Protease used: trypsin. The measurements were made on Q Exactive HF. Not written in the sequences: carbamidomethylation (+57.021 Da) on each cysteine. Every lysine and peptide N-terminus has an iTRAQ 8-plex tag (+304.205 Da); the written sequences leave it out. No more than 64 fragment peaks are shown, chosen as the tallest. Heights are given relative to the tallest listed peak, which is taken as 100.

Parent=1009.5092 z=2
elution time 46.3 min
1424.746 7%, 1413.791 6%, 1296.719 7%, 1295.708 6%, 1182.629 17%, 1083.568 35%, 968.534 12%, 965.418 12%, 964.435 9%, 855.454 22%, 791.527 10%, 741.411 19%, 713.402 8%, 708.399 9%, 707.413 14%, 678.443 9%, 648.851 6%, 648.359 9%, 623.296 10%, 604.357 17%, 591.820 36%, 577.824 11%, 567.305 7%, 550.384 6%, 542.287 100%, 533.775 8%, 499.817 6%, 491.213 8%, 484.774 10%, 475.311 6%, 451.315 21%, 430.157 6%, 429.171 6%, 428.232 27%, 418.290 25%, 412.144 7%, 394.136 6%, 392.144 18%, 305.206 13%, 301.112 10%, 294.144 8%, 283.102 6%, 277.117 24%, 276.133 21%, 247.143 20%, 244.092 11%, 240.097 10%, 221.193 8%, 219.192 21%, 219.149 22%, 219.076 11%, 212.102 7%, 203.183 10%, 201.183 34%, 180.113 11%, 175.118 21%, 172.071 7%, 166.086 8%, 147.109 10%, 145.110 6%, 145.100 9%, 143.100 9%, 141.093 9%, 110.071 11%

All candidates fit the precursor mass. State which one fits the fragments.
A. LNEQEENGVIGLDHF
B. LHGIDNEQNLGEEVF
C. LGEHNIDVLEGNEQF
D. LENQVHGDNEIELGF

C fits best. How many b and y ions does each candidate match? 2 for A, 4 for B, 15 for C and 2 for D.

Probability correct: 0.99
Labelled peaks: 542.287 -> b7²⁺; 591.820 -> b8²⁺; 1083.568 -> b7; 418.290 -> b1; 277.117 -> y2-NH3; 855.454 -> b5; 276.133 -> y2-H2O; 741.411 -> b4; 1182.629 -> b8; 604.357 -> b3; 968.534 -> b6; 110.071 -> imm H; 244.092 -> int. NE; 301.112 -> int. EGN; 648.359 -> b9²⁺; 294.144 -> y2; 533.775 -> b7-NH3²⁺; 166.086 -> y1; 172.071 -> int. GN; 1424.746 -> b10; 1296.719 -> b9 isotope; 283.102 -> int. EGN-H2O; 1295.708 -> b9; 475.311 -> b2; 429.171 -> int. GNEQ